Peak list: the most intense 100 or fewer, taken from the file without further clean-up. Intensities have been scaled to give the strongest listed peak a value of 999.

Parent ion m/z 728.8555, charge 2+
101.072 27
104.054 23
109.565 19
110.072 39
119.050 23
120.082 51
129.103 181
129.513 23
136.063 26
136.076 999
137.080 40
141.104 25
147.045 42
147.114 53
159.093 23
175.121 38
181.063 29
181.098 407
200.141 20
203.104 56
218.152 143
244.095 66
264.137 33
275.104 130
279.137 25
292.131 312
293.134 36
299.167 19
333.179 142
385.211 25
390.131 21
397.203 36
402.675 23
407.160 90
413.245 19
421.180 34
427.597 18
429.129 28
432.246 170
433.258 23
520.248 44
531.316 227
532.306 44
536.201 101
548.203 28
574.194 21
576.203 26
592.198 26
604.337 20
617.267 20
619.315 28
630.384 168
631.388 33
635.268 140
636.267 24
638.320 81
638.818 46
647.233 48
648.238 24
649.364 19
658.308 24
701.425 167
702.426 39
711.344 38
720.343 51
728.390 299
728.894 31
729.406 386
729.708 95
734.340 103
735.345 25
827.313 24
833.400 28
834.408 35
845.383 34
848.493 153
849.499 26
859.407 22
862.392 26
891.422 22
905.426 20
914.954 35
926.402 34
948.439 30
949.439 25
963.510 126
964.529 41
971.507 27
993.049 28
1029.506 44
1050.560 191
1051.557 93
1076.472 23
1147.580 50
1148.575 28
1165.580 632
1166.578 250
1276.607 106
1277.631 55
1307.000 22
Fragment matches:
ion	m/z
y(1) +K	147.11
y(2) +A	218.15
y(3) +D	333.18
y(4) +V	432.25
y(5) +V	531.32
y(6) +V	630.38
y(7) +A	701.43
y(8) +F	848.49
y(9) +D	963.51
y(10) +S	1050.56
y(11) +D	1165.58
b(2) +YQ	292.13
b(3) +D	407.16
b(7)	827.31
b(8) +V	926.40
y(1)-H2O	129.10
y(2)-H2O	200.14
y(11)-H2O	1147.58
y(12)-NH3	1276.61
y(12)-H2O++	638.32
b(2)-NH3	275.10
b(3)-NH3	390.13
b(5)-NH3	592.20
a(2)	264.14
precursor-NH3++	720.34
int(QD)	244.10
int(VVDA)	385.21
imm. Q	101.07
imm. F	120.08
imm. Y	136.08
imm. Y 13C	137.08
b(2) 13C	293.13
y(6) 13C	631.39
y(12)-H2O++ 13C	638.82
y(7) 13C	702.43
y(8) 13C	849.50
y(10) 13C	1051.56
y(11)-H2O 13C	1148.58
y(11) 13C	1166.58
Top candidate: YQDSDFAVVVDAK (confidence 99%)
Mods: none
Error: +5.7 ppm
Cleavages seen: 11 of 12
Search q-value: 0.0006
From protein: AAA domain-containing protein (SAMN02745219_02353, A0A1M6IJX8)
Location: 141-153
Observed mass: 1455.696 Da
Order not fixed by the main ion series: Y1-Q2

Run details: Taxon: Desulfofundulus sp. TPOSR. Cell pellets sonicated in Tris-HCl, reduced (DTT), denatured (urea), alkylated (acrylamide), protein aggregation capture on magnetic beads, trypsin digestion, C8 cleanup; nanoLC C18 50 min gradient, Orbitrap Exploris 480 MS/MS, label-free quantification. Sample conditions: strain: TPOSR (DSM 110707); genome: GCF_011393055.1; material: cells; treatment: methanol (20 mM) as electron donor; time: mid-exponential phase. The digest was prepared with trypsin. Setup: Orbitrap Exploris 480, HCD.